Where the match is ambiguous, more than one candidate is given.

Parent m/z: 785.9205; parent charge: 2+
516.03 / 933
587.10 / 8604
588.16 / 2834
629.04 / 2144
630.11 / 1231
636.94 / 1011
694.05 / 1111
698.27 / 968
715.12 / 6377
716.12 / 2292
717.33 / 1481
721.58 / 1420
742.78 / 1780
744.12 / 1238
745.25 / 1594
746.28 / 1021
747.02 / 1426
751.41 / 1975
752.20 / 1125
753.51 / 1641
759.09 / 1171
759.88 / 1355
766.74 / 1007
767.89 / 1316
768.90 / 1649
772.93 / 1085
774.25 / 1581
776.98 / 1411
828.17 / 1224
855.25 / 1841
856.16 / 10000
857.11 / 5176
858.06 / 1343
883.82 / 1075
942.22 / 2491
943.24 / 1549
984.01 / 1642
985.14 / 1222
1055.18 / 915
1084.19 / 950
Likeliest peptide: [Acetyl]-STGDLLNIQPTELK, probability 0.90
Modifications: acetylation on the N-terminus
Chemical formula: C68H115N17O25
Theoretical neutral mass: 1569.8250 Da
Error: +0.9 ppm
Explained intensity: 55%
Backbone bonds with an ion: 5 of 13
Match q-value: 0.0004
Ions assigned: 587.10 y5, 715.12 y6, 828.17 y7, 942.22 y8, 516.03 b5, 629.04 b6, 856.16 b8, 776.98 precursor-H2O++, 588.16 y5 M+1, 716.12 y6 M+1, 857.11 b8 M+1, 943.24 y8 M+1

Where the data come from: The proteins underwent trypsin digestion. Fragmented using CID. MS2 resolution: low (0.5 m/z tolerance).